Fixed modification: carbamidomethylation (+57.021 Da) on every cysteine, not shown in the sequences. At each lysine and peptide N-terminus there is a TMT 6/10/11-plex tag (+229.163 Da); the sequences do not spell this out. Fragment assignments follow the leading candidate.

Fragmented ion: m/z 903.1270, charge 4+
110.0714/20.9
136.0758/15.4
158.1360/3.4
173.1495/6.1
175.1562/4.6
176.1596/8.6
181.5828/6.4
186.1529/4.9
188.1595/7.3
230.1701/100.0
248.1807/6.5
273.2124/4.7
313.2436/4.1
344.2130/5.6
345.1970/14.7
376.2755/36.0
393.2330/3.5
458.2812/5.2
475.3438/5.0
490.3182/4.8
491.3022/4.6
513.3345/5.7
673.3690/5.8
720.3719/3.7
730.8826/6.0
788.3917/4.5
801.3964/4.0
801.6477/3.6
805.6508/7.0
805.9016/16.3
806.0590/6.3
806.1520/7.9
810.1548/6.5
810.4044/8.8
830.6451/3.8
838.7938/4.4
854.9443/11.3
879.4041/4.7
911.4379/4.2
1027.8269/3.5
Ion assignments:
m/z 110.0714: immonium H
m/z 136.0758: immonium Y
m/z 230.1701: tag ion
m/z 345.1970: b1
m/z 376.2755: y1
m/z 458.2812: b2
m/z 490.3182: y2
Top hit: DIHNKYDDNMDS(ph)S(ph)DKS(ph)S(ph)CNK (confidence 15%); or DIHNKY(ph)DDNMDS(ph)SDKS(ph)S(ph)CNK (confidence 10%); or DIHNKY(ph)DDNMDSS(ph)DKS(ph)S(ph)CNK (confidence 10%); or DIHNKY(ph)DDNMDS(ph)S(ph)DKSS(ph)CNK (confidence 10%)
The peaks do not settle the modification site.
Neutral mass: 3608.479 Da

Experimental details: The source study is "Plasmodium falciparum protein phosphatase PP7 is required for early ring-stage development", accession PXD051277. The analysed material came from Plasmodium falciparum 3D7. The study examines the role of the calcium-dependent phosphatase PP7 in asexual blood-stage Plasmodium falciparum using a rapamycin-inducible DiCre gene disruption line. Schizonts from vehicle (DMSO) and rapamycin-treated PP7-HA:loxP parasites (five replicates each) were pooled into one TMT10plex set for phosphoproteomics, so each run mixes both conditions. Peptides were produced with trypsin as the protease. The spectra come from Orbitrap Eclipse, and fragmentation was by HCD.